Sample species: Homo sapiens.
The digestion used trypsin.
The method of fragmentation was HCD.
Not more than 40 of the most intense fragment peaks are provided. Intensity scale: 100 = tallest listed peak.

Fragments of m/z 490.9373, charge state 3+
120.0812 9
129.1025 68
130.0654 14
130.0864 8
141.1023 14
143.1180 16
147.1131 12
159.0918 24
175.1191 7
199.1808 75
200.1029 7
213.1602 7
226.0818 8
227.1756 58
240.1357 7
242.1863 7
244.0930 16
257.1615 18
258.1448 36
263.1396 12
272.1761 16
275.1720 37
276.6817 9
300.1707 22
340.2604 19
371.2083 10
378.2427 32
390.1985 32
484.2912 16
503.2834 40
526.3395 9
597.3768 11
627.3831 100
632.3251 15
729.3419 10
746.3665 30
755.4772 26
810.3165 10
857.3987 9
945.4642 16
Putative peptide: LLLWAQNELDQK (99%)
Formula: C67H107N17O20
Share of listed intensity explained: 70%
Bonds covered: 10 of 11
Source protein: Glucose-induced degradation protein 8 homolog (GID8, Q9NWU2)
Residues: 198-209
Taxon: Homo sapiens
Neutral mass: 1469.790 Da
What each peak is:
120.0812 9 n/a
129.1025 68 y(1)-H2O
130.0654 14 n/a
130.0864 8 y(1)-NH3
141.1023 14 n/a
143.1180 16 n/a
147.1131 12 y(1)
159.0918 24 Imm-W
175.1191 7 n/a
199.1808 75 a(2)
200.1029 7 int AQ
213.1602 7 n/a
226.0818 8 int NE-H2O
227.1756 58 b(2)
240.1357 7 n/a
242.1863 7 n/a
244.0930 16 int NE
257.1615 18 y(2)-H2O
258.1448 36 y(2)-NH3
263.1396 12 n/a
272.1761 16 int LW-CO
275.1720 37 y(2)
276.6817 9 n/a
300.1707 22 int LW
340.2604 19 b(3)
371.2083 10 int LWA
378.2427 32 n/a
390.1985 32 y(3)
484.2912 16 int LLWA
503.2834 40 y(4)
526.3395 9 b(4)
597.3768 11 b(5)
627.3831 100 n/a
632.3251 15 y(5)
729.3419 10 y(6)-NH3
746.3665 30 y(6)
755.4772 26 n/a
810.3165 10 n/a
857.3987 9 y(7)-NH3
945.4642 16 y(8)